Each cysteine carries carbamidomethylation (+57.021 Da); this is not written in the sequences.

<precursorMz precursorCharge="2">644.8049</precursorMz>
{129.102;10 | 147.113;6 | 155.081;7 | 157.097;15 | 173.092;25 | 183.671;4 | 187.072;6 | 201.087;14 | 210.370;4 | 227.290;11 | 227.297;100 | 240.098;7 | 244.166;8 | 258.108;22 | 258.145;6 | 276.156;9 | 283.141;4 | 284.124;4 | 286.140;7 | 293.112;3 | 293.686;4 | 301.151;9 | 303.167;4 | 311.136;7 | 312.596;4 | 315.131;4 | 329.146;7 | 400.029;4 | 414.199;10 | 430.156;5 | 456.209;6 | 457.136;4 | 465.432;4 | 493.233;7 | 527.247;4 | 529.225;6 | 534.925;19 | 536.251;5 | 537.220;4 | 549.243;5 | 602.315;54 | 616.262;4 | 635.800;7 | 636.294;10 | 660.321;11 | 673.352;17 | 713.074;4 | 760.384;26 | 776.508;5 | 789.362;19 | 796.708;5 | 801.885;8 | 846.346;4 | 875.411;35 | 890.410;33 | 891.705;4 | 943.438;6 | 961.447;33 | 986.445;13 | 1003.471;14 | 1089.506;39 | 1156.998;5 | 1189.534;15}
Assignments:
  129.102 a2
  147.113 y1
  157.097 b2
  258.145 a3
  276.156 y2
  286.140 b3
  315.131 int. GEQ
  414.199 b4
  430.156 int. GEQD
  456.209 int. PTQE
  493.233 y9-H2O 2+
  529.225 b5
  602.315 y5
  616.262 b6
  635.800 p-H2O 2+
  636.294 p-NH3 2+
  673.352 y6
  760.384 y7
  875.411 y8
  986.445 y9-NH3
  1003.471 y9
  1189.534 y11
ID: VGEQDSAPTQEK
Estimated confidence: 0.99
Not ruled out: nothing close
Mods: none; Calculated mass: 1287.5943 Da; Bonds covered: 9 of 11; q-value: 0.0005; Protein match: Sorbin and SH3 domain-containing protein 1 (SORBS1, Q9BX66); Species: Homo sapiens; Order not shown by the fragments: P8-Q10

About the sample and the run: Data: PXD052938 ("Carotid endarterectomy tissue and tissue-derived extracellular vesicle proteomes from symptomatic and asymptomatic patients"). Organism(s): Homo sapiens. enzyme=trypsin. Measured on Orbitrap Exploris 480 (HCD).